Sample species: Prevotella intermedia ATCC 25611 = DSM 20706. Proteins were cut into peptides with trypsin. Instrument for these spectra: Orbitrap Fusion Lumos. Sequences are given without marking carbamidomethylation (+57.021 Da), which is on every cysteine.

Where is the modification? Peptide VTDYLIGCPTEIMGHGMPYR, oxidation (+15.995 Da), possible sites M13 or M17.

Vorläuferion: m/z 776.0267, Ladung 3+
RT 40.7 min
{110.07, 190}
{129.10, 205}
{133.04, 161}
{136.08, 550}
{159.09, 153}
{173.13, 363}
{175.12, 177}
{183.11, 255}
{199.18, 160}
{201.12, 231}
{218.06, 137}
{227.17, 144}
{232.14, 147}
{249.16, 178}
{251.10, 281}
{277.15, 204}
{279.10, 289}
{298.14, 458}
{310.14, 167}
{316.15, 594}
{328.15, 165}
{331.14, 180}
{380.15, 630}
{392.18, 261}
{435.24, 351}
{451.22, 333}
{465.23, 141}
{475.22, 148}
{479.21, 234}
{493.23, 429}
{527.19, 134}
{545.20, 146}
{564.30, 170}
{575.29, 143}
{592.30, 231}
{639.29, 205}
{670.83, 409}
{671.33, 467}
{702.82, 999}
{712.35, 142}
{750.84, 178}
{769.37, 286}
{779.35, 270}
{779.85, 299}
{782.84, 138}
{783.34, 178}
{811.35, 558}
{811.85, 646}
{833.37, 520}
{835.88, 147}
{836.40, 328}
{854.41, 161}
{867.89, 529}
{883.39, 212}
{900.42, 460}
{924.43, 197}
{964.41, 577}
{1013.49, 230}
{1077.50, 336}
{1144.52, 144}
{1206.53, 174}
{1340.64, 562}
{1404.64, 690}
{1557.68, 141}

The evidence from y_5 at 639.29 and y_7 at 833.37 fits M17 and not M13. Assigned site M17: VTDYLIGCPTEIMGHGM[+15.9949]PYR.

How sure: confident
Fragment assignments: 702.82 -> y_12++, 1404.64 -> y_12, 811.85 -> y_14++ M+1, 380.15 -> int(TDY), 316.15 -> b_3, 964.41 -> y_8, 1340.64 -> y_12-CH4SO, 811.35 -> y_14++, 136.08 -> imm(Y), 867.89 -> y_15++, 833.37 -> y_7, 671.33 -> y_12-CH4SO++ M+1, 900.42 -> y_8-CH4SO, 298.14 -> b_3-H2O, 493.23 -> int(TDYL), 670.83 -> y_12-CH4SO++, 173.13 -> a_2, 435.24 -> y_3, 1077.50 -> y_9, 451.22 -> a_4, 779.85 -> y_14-CH4SO++ M+1, 279.10 -> int(DY), 769.37 -> y_7-CH4SO, 251.10 -> int(DY-CO), 779.35 -> y_14-CH4SO++, 392.18 -> int(DYL), 183.11 -> b_2-H2O, 479.21 -> b_4, 201.12 -> b_2, 592.30 -> b_5, 1013.49 -> y_9-CH4SO, 639.29 -> y_5, 277.15 -> int(YL), 924.43 -> y_16++, 110.07 -> imm(H), 331.14 -> int(IGC), 783.34 -> y_13++ M+1, 249.16 -> int(YL-CO), 750.84 -> y_13-CH4SO++, 175.12 -> y_1, 564.30 -> a_5, 310.14 -> int(PTE-H2O), 328.15 -> int(PTE), 133.04 -> imm(C(cam)), 199.18 -> int(LI-CO), 475.22 -> int(TEIM), 227.17 -> int(LI), 575.29 -> y_5-CH4SO, 712.35 -> y_6-CH4SO, 782.84 -> y_13++, 218.06 -> int(GC)